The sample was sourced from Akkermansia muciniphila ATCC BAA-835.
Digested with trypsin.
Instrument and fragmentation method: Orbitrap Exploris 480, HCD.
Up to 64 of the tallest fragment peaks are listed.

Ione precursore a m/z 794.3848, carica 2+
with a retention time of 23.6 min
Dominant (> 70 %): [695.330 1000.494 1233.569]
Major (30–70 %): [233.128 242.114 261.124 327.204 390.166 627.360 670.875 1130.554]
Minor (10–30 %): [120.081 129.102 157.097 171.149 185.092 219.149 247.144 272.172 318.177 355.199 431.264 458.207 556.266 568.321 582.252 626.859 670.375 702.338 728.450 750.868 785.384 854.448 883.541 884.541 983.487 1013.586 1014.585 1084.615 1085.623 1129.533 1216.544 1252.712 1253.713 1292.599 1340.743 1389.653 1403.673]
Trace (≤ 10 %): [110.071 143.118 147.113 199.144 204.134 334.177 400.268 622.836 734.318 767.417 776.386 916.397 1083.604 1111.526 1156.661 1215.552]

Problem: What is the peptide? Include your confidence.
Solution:
1. SPGICFESAQHLNGK, 0.99

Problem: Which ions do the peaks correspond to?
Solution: y11 at 1233.57, b3 at 242.11, a4 at 327.20, y10 at 1130.55, y8 at 854.45, y14++ at 750.87, y9 at 983.49, a2 at 157.10, y3 at 318.18, b2 at 185.09, y5 at 568.32, y13 at 1403.67, y1-H2O at 129.10, b4 at 355.20, b5 at 458.21, parent-H2O++ at 785.38, imm(F) at 120.08, y11-NH3 at 1216.54, y4 at 431.26, y13++ at 702.34, y1 at 147.11, y7 at 767.42, y11-H2O at 1215.55, imm(H) at 110.07, y2 at 204.13, b7 at 734.32
Likely interfering peptide: VVPYEPCYKNTFK (2+, m/z 794.40): b2 at 199.14, y8 at 1000.49, y9 at 1129.53, y10 at 1292.60, y11 at 1389.65